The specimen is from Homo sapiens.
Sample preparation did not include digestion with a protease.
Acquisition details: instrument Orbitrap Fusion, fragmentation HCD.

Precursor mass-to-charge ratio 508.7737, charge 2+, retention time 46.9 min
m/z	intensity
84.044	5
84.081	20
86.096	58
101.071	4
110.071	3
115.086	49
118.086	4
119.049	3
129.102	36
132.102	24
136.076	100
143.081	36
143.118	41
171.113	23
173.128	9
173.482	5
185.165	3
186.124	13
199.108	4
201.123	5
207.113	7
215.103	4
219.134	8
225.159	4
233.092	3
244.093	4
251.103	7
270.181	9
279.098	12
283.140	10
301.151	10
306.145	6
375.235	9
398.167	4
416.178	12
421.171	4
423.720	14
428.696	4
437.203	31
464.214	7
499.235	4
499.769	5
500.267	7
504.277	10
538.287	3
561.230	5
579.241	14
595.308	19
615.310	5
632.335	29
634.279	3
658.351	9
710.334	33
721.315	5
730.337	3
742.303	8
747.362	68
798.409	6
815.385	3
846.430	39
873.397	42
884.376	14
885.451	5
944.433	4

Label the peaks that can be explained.
747.362 y6, 86.096 imm(L/I), 143.118 a2, 846.430 y7, 632.335 y5, 132.102 y1, 171.113 b2, 423.720 y7 2+, 504.277 y4, 270.181 b3, 375.235 y3, 219.134 y2, 798.409 b7, 499.769 precursor-H2O 2+, 84.044 imm(E-H2O), 615.310 y5-NH3, 201.123 y2-H2O, 101.071 imm(Q), 730.337 y6-NH3

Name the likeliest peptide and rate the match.
GLVDQERSL, 0.99

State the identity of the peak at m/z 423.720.
At m/z 423.720 the ion is y7 2+, which denotes the last 7 residues (VDQERSL), charge 2+.

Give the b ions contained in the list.
b2, b3 and b7.

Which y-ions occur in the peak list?
y1, y2, y3, y4, y5, y6 and y7.